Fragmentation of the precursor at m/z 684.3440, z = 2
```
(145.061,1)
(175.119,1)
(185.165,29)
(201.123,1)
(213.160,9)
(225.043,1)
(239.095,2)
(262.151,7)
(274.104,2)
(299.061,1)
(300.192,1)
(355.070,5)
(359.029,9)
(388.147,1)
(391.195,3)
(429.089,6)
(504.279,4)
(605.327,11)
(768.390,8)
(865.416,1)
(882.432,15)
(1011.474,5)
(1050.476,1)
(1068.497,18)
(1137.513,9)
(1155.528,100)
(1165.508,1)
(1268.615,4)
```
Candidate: VISGENYTLESR
Assignment confidence: confident
Next best: n/a
PTMs: none; Molecular formula: C58H94N16O22; Calculated mass: 1366.6729 Da; Matched intensity: 89%; Cleavages seen: 11 of 11; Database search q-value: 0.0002; Protein match: Trithorax group protein osa (LOC113499557, A0A7E5W5B5); Location: 1190-1201; Taxon: Trichoplusia ni; Residues the ladder does not order: none
Identified fragments:
int(SG)	145.061
y1	175.119
a2	185.165
int(IS)	201.123
b2	213.160
y2	262.151
int(SGE)	274.104
b3	300.192
int(SGEN)	388.147
y3	391.195
y4	504.279
y5	605.327
y6	768.390
y7	882.432
y8	1011.474
y9	1068.497
y10-H2O	1137.513
y10	1155.528
y11	1268.615

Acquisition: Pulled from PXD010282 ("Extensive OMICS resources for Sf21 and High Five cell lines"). Organisms in this study: Spodoptera frugiperda and Trichoplusia ni. The sample: strain: High Five; material: cells; extract: tryptic peptides, high pH reversed-phase prefractionated; method: MaxQuant Andromeda peak list, HCD FTMS. The enzyme used for digestion was trypsin. The peak lists were processed by MaxQuant, which moves fragments of known charge to their 1+ m/z.